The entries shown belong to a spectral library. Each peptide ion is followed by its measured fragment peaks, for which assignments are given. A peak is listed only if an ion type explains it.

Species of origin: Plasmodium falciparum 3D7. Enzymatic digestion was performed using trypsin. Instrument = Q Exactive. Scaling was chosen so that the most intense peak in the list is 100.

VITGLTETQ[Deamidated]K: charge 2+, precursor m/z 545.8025
129.102 5 y1-H2O
130.086 2 y1-NH3
147.113 5 y1
159.077 1 int. TG
185.165 63 a2
213.160 22 b2
215.139 2 int. IT
231.097 2 int. TE
258.145 2 y2-H2O
314.208 2 b3
332.146 2 int. TET
377.203 8 y3
488.237 2 y4-H2O
506.249 3 y4
589.282 1 y5-H2O
607.295 12 y5
720.381 5 y6
777.402 21 y7
860.438 7 y8-H2O
878.446 100 y8
973.527 6 y9-H2O
991.536 3 y9
Confidence: good

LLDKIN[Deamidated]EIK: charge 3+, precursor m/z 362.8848
129.103 98 y1-H2O
130.086 38 y1-NH3
147.113 62 y1
199.180 59 a2
201.124 15 int. LD-CO
227.173 6 b2
229.118 21 int. LD
242.187 8 y2-H2O
243.136 3 int. EI
244.130 14 int. DK
245.075 5 int. N[Deamidated]E
260.196 81 y2
341.194 19 b6-NH3²⁺
357.213 9 precursor-NH3³⁺
358.161 27 int. IN[Deamidated]E
364.713 13 y6-NH3²⁺
371.229 20 y3-H2O
389.240 10 y3
478.280 7 y8-H2O²⁺
486.257 11 y4-H2O
504.267 29 y4
617.351 75 y5
745.441 79 y6
860.476 100 y7
973.554 52 y8
Confidence: firm

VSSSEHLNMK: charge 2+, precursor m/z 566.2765
129.102 12 y1-H2O
130.086 5 y1-NH3
147.077 2 int. SS-CO
147.113 9 y1
159.113 17 a2
169.098 2 b2-H2O
175.071 2 int. SS
187.108 12 b2
256.130 3 b3-H2O
267.108 2 int. EH
278.153 3 y2
375.171 2 y3-NH3
377.190 2 y6-H2O²⁺
392.196 8 y3
429.711 12 y7²⁺
473.227 27 y8²⁺
505.281 9 y4
507.741 2 y9-H2O²⁺
627.277 3 b6
642.338 13 y5
771.381 3 y6
858.412 11 y7
927.432 9 y8-H2O
945.442 30 y8
1032.475 100 y9
1131.547 30 precursor
Confidence: firm

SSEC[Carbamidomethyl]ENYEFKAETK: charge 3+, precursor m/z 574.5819
120.080 12 Imm-F
129.102 76 y1-H2O
130.087 16 y1-NH3
136.076 35 Imm-Y
147.077 100 a2
147.113 44 y1
157.060 26 b2-H2O
175.072 51 b2
199.070 21 int. SE-H2O
200.139 12 int. KA
217.082 8 int. SE
248.160 99 y2
272.070 29 int. EC[Carbamidomethyl]-H2O
278.112 10 int. NY
286.105 24 b3-H2O
290.080 19 int. EC[Carbamidomethyl]
359.193 14 y3-H2O
404.121 12 int. C[Carbamidomethyl]EN
448.242 47 y4
565.280 86 y9²⁺
576.328 18 y5
620.787 17 y10-H2O²⁺
629.805 26 y10²⁺
709.812 66 y11²⁺
723.399 44 y6
765.335 57 y12-H2O²⁺
774.332 23 y12²⁺
852.444 54 y7
1015.495 39 y8
1129.540 26 y9
Confidence: firm